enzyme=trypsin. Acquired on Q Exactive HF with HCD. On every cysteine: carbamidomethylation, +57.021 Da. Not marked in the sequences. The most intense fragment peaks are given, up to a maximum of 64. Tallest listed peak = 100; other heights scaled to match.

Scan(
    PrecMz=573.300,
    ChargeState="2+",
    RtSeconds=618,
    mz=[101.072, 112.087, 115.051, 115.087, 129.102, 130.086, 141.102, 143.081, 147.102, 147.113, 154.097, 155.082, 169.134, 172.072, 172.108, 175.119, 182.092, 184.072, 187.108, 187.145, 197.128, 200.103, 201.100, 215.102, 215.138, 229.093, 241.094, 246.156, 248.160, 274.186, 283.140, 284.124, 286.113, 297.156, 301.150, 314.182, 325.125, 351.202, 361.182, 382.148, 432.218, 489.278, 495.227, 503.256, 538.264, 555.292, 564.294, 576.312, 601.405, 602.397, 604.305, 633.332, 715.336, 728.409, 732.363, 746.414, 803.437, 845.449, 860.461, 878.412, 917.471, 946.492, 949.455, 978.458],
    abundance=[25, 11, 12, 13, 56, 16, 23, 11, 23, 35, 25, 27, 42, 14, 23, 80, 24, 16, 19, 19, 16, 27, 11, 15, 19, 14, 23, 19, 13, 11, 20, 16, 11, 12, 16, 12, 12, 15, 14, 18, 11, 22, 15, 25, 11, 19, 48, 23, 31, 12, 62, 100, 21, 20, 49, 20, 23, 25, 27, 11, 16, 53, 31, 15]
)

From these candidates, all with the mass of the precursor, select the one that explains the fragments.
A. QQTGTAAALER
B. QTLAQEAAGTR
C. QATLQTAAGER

C, QATLQTAAGER.

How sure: firm
Interpreted peaks: {"101.072": "a1", "112.087": "immonium R-NH3", "172.108": "a2", "175.119": "y1", "182.092": "b2-H2O", "200.103": "b2", "283.140": "b3-H2O", "284.124": "b3-NH3", "301.150": "b3", "361.182": "y3", "432.218": "y4", "503.256": "y5", "564.294": "precursor-H2O++", "604.305": "y6", "715.336": "y7-NH3", "732.363": "y7", "845.449": "y8", "946.492": "y9"}